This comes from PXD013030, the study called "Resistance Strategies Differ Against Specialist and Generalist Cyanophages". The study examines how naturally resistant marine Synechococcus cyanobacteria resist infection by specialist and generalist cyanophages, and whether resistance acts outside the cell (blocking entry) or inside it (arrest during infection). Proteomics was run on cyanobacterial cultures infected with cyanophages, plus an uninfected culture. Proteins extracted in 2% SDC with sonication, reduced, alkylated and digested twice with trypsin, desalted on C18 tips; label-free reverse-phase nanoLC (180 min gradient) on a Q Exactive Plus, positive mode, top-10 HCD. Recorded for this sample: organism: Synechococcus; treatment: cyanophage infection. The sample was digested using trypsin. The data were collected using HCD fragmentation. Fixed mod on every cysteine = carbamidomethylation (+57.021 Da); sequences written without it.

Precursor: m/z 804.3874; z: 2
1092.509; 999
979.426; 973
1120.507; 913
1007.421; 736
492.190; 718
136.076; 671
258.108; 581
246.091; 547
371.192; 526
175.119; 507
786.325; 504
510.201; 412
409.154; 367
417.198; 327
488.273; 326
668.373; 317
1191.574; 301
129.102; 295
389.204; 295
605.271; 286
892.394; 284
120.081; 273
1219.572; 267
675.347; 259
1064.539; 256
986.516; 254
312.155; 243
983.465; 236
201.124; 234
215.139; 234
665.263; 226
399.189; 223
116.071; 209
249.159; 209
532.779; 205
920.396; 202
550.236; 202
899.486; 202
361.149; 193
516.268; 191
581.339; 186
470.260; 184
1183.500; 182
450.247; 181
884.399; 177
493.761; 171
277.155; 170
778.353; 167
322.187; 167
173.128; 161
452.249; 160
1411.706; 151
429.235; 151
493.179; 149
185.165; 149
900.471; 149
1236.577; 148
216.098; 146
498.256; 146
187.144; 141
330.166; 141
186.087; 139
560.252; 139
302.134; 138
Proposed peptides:
1) TSSLVIS[+27.9949]NLDNTCR [85%]
Modified residues: formylation on S7; Precursor mass error: -1.1 ppm; Explained intensity: 27%; Cleavages seen: 8 of 13; Precursor neutral mass: 1606.760 Da
Explained peaks: 175.119 y1, 550.236 y4, 665.263 y5, 778.353 y6, 892.394 y7, 1007.421 y8, 1120.507 y9, 1219.572 y10, 389.204 b4, 488.273 b5, 258.108 b3-H2O, 371.192 b4-H2O, 470.260 b5-H2O